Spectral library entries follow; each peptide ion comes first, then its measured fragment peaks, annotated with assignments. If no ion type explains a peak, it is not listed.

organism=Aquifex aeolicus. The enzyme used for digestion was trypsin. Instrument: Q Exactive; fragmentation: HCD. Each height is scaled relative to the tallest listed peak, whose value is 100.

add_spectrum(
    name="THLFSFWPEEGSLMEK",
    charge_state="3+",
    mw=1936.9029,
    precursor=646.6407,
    mzs=np.array([159.0917,1019.4708,510.2387,793.3752,733.3655,715.3561,227.1022,922.4172,239.1140,664.3313,352.2007,199.1070,919.4389,568.2870,586.2976,258.1441,499.2631,201.1241,356.1463,407.1967,173.1283,891.4513,901.4413,775.3666]),
    intensities=np.array([100.00,60.25,42.14,30.42,29.08,27.44,21.83,20.39,18.95,18.58,17.21,16.77,13.15,12.89,12.21,9.73,9.64,9.63,8.17,8.17,7.20,6.60,5.76,5.63]),
    assignment=["imm. W","y9","y9^2","y7","b6","b6-H2O","internal PE","y8","b2","y6","b3","internal PE-CO","b7","b5-H2O","b5","y2-H2O","b4","internal SL","internal PEE","y3","internal SL-CO","a7","b7-H2O","y7-H2O"]
)
ID confidence: 99%

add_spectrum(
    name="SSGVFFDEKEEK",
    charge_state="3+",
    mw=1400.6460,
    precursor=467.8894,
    mzs=np.array([924.4303,777.3619,536.2532,1071.5005,175.0715,267.1487,462.7172,614.2973,214.0821,258.1442,322.6653,244.1289,276.1557,533.2930,304.1655,157.0609,387.1864,585.7867,657.8096,232.0924,405.1983,410.1704,906.4244,759.3470]),
    intensities=np.array([100.00,89.67,80.47,70.38,42.42,37.37,32.77,30.05,28.87,22.98,22.68,22.24,22.03,18.98,17.73,17.17,16.96,16.89,15.19,11.07,10.59,9.87,9.78,8.96]),
    assignment=["y7","y6","y8^2","y8","b2","y4^2","y7^2","y10^2","b3-H2O","y2-H2O","y5-H2O^2","internal SGV","y2","y4","internal GVF","b2-H2O","y3-H2O","y9^2","y11^2","b3","y3","internal FFD","y7-H2O","y6-H2O"]
)
ID confidence: 99%

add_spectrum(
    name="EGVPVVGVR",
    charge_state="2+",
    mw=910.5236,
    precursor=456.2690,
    mzs=np.array([626.3981,313.7025,430.2768,187.0712,169.1335,529.3461,331.2086,197.1282,169.0606,175.1189,286.1384,296.1972,609.3748,365.1823,268.1287,159.0759,258.1439,413.2508]),
    intensities=np.array([100.00,47.73,44.29,30.00,22.90,17.58,14.00,13.99,10.39,8.65,3.98,3.04,2.94,2.85,2.77,2.73,2.40,2.37]),
    assignment=["y6","y6^2","y4","b2","internal VP-CO","y5","y3","internal VP","b2-H2O","y1","b3","internal VPV","y6-NH3","b4-H2O","b3-H2O","a2","a3","y4-NH3"]
)
ID confidence: 99%

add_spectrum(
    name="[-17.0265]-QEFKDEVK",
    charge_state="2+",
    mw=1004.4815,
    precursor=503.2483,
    mzs=np.array([246.1810,760.3147,631.2713,490.2511,383.2100,618.3456,613.2635,859.3826,357.2138,765.4164,831.3896,375.2267,213.0868,732.3171,355.1595,742.3016,472.2387,241.0800,228.1697,516.2433,520.2378,373.1740,494.2432,438.7261,494.7353,600.3324]),
    intensities=np.array([100.00,75.06,71.15,63.03,47.28,44.23,28.05,23.08,21.58,20.58,19.97,17.03,16.24,15.78,13.31,12.76,12.27,12.05,9.30,8.25,8.24,7.65,6.88,6.66,6.54,6.09]),
    assignment=["y2","b6","b5","y4","y6^2","y5","b5-H2O","b7","y3-H2O","y6","a7","y3","a2","a6","internal KDE-H2O","b6-H2O","y4-H2O","b2","y2-H2O","b4","internal EFKD","internal KDE","prec-H2O^2","y7-H2O^2","prec-NH3^2","y5-H2O"]
)
ID confidence: 99%